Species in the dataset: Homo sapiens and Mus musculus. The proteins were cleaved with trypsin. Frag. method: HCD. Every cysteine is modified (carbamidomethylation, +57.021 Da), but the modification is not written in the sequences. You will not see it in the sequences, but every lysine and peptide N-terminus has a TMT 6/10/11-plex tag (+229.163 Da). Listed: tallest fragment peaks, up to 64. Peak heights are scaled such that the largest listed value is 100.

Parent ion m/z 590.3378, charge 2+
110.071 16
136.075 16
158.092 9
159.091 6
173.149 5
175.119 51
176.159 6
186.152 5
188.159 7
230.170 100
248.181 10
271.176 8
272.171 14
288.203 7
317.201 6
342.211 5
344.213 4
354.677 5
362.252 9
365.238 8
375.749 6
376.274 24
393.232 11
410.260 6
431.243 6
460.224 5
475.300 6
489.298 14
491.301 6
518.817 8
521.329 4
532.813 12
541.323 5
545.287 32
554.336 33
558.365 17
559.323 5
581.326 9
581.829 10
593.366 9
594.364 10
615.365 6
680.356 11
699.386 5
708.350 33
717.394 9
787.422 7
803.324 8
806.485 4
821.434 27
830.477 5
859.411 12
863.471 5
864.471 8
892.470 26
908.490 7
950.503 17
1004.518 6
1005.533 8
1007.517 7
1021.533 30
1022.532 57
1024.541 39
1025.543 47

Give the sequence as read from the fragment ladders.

Precursor record: m/z 590.3378 | charge 2+ | neutral mass 1178.661 Da.

y-ion series, C-terminus onward, starting at 19.018 (water plus a proton):
y1 175.119: +156.101 = R
y2 288.203: +113.084 = L/I
y? 863.471: +575.268 = a gap, not read here
Whole peptide (MH+) minus the last y ion: 316.20 = S with the terminal +229.16

The b-ion series, read from the N-terminus, with a start of 1.007 (one proton):
b1 317.201: +316.194 = S with the terminal +229.16
b2 431.243: +114.042 = N
b3 545.287: +114.044 = N
b4 708.350: +163.063 = Y
b5 821.434: +113.084 = L/I
b6 892.470: +71.036 = A
Whole peptide (MH+, less water) minus the last b ion: 269.19 = a gap (could be L/I + R, in either order)

The matching sequence is SNNYLALR, which has a calculated mass of 1178.661 Da. The ladders do not distinguish L from I.

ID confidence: secure
Ion assignments: 136.075 = immonium Y, 158.092 = y1-17, 175.119 = y1, 230.170 = intact tag, 271.176 = y2-17, 288.203 = y2, 317.201 = b1, 342.211 = y3-17, 431.243 = b2, 545.287 = b3, 581.326 = prec-18^2, 581.829 = prec-17^2, 680.356 = a4, 708.350 = b4, 821.434 = b5, 863.471 = y7, 864.471 = a6, 892.470 = b6